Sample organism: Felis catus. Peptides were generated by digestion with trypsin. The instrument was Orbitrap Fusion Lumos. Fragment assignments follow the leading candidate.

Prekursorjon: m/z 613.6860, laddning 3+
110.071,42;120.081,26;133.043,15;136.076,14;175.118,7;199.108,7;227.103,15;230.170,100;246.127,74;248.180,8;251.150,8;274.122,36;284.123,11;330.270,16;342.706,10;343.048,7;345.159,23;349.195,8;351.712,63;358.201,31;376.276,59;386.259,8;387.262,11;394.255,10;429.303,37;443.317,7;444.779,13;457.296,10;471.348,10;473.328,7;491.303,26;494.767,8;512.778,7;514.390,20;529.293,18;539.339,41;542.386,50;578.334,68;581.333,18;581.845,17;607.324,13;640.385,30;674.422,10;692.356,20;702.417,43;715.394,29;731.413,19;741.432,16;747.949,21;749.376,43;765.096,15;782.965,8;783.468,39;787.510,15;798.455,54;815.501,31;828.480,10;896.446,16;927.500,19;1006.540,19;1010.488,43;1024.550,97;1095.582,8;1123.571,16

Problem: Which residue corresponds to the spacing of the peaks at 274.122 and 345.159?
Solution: The gap comes to 71.037. The residue that fits is alanine (A), residue mass 71.037.

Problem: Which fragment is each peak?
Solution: 376.276 -> y1, 539.339 -> y2, 640.385 -> y3, 741.432 -> y4, 798.455 -> y5, 927.500 -> y6, 1024.550 -> y7, 512.778 -> y7++, 747.949 -> y9++, 783.468 -> y10++, 274.122 -> b2, 345.159 -> b3, 702.417 -> b4, 351.712 -> b4++, 815.501 -> b5, 1006.540 -> y7-H2O, 342.706 -> b4-H2O++, 133.043 -> a1, 246.127 -> a2, 674.422 -> a4, 787.510 -> a5, 199.108 -> internal PE-CO, 227.103 -> internal PE, 284.123 -> internal PEG, 429.303 -> internal AK[+229.1629], 471.348 -> internal K[+229.1629]L, 542.386 -> internal LAK[+229.1629], 136.076 -> imm(Y), 230.170 -> intact tag

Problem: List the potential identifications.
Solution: C[+57.0215]LAK[+229.1629]LPEGTTYK[+229.1629] (0.99)

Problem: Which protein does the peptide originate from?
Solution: Serotransferrin (TF, A0ABI7XZV6), residues 666 to 677.

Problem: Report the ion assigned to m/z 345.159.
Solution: The m/z 345.159 peak is b3, meaning the first 3 residues (CLA), charge 1+.

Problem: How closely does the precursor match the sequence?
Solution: That is an error of -0.9 ppm, since the calculated m/z is 613.6865.

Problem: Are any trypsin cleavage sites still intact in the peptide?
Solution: 1 found, after K4.